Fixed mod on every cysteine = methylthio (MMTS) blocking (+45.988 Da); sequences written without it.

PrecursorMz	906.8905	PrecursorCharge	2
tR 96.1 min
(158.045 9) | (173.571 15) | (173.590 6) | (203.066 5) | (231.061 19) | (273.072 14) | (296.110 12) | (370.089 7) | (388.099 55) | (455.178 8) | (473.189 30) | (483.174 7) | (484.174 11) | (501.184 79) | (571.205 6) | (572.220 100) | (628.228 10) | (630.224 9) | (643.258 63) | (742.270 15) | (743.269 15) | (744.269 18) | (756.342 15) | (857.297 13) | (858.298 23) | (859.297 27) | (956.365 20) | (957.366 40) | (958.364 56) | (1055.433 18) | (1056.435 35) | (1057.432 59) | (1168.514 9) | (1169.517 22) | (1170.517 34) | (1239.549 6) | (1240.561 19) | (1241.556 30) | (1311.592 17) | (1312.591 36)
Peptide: DDELTALVVDNGSGMCK - 0.99
Modifications: only the fixed ones | Calculated mass: 1811.7740 Da | Explained intensity: 22% | Bonds covered: 12 of 16 | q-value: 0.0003 | From protein: Beta-actin-like protein 2 (Actbl2, Q8BFZ3) | Protein's organism: Mus musculus | Precursor neutral mass: 1811.766 Da | Stretches of unproven order: E3-L4, G14-M15, C16-K17
Peak annotations:
y2 +CK 296.110
y4 +GM 484.174
y5 +S 571.205
y6 +G 628.228
y7 +N 742.270
y8 +D 857.297
y9 +V 956.365
y10 +V 1055.433
y11 +L 1168.514
y12 +A 1239.549
b2 +DD 231.061
b4 +EL 473.189
b4-H2O 455.178
b13-NH3 1312.591
a2 203.066

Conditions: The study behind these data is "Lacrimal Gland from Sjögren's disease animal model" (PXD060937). The sample was sourced from Mus musculus. Proteins were digested with trypsin. Measured on Orbitrap Fusion ETD (HCD).